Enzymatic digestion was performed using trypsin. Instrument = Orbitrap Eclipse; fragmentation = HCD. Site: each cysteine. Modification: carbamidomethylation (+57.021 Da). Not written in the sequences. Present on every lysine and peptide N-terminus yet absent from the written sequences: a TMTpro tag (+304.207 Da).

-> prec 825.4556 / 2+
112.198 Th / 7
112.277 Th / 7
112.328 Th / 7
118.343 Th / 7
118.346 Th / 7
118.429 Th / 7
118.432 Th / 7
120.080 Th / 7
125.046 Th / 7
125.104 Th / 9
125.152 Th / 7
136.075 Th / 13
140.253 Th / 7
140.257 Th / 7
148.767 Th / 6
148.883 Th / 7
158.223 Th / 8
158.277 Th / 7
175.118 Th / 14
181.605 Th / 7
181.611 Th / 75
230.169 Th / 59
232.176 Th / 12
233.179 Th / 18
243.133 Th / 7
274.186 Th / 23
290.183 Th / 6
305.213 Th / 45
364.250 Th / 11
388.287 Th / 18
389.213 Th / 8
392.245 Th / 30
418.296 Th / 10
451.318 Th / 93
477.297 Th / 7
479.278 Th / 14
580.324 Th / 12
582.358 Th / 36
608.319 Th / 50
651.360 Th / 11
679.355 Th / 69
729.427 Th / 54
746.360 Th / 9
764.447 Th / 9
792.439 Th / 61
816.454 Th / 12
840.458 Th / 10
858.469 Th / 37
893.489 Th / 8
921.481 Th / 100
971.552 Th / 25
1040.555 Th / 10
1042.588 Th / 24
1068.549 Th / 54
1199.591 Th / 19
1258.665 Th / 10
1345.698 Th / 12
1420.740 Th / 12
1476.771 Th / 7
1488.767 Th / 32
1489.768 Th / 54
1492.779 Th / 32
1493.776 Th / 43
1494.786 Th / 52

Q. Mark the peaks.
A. 451.32 = y1 +K, 582.36 = y2 +M, 729.43 = y3 +F, 858.47 = y4 +E, 971.55 = y5 +L, 1042.59 = y6 +A, 1258.67 = y8 +SE, 392.25 = b1 +S, 479.28 = b2 +S, 608.32 = b3 +E, 679.36 = b4 +A, 792.44 = b5 +L, 921.48 = b6 +E, 1068.55 = b7 +F, 1199.59 = b8 +M, 840.46 = y4-H2O, 364.25 = a1, 580.32 = a3, 651.36 = a4, 764.45 = a5, 893.49 = a6, 1040.56 = a7, 816.45 = p-H2O^2+, 243.13 = internal LE, 120.08 = imm. F, 305.21 = intact tag

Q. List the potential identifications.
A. SSEALEFMK - very high

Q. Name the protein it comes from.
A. BSD domain-containing protein 1 (BSDC1, Q9NW68), residues 25 to 33.